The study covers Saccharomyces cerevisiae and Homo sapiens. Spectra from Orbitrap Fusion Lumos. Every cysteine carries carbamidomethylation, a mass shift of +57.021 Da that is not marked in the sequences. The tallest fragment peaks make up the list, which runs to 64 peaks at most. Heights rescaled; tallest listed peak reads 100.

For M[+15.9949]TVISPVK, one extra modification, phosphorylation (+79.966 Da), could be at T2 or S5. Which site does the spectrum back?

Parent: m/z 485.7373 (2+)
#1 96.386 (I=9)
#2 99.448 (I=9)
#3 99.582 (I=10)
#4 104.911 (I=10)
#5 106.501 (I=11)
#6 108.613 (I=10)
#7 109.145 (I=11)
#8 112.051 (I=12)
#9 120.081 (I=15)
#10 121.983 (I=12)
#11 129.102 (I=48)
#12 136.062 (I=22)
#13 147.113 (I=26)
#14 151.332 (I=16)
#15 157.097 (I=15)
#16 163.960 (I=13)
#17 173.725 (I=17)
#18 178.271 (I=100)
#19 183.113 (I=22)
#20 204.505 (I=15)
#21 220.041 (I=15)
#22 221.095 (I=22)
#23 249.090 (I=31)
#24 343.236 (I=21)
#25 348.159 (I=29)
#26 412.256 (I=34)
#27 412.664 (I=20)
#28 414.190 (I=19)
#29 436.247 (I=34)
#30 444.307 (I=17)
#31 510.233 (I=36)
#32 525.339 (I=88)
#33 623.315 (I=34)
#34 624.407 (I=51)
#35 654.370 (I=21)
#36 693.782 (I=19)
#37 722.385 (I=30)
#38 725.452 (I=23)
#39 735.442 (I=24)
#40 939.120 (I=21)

It is S5, and not T2, that fits b2 at 249.090, y4 at 510.233 and y5 at 623.315. The peptide is M[+15.9949]TVIS[+79.9663]PVK, with the modification on S5.

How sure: 99%
Fragment matches:
129.102,y1-H2O
147.113,y1
221.095,a2
249.090,b2
343.236,y3
348.159,b3
412.256,y4-H3PO4
510.233,y4
525.339,y5-H3PO4
623.315,y5
624.407,y6-H3PO4
722.385,y6
725.452,y7-H3PO4